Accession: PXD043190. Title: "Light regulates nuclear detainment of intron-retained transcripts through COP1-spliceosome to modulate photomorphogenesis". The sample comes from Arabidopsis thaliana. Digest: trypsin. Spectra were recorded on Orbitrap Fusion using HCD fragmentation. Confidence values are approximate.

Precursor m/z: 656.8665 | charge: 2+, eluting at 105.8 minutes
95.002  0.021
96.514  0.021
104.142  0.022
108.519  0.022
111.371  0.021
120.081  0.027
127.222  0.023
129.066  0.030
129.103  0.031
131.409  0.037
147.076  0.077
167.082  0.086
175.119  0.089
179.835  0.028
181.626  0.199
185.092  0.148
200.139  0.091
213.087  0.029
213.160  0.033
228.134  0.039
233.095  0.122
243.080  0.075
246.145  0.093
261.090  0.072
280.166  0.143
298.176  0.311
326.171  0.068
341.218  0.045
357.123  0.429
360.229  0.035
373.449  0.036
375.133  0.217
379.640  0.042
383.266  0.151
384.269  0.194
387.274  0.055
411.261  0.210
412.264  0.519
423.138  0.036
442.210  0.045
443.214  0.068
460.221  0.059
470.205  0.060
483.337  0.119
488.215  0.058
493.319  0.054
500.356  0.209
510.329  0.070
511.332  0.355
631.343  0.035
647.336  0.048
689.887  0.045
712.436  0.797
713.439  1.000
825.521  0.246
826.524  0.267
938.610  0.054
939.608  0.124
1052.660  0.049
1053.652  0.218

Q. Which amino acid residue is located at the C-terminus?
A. R = arginine.

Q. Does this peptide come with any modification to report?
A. No.

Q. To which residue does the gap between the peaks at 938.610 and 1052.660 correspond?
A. Here the gap is 114.050, a match for asparagine (N) with its residue mass of 114.043.

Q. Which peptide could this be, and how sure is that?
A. EMNLLPDIVIR
ID confidence: near certain, 99%

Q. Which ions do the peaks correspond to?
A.
175.12 y1
387.27 y3
500.36 y4
712.44 y6
825.52 y7
938.61 y8
1052.66 y9
261.09 b2
375.13 b3
488.22 b4
483.34 y4-NH3
243.08 b2-H2O
357.12 b3-H2O
470.21 b4-H2O
233.10 a2
460.22 a4
326.17 int LPD
341.22 int NLL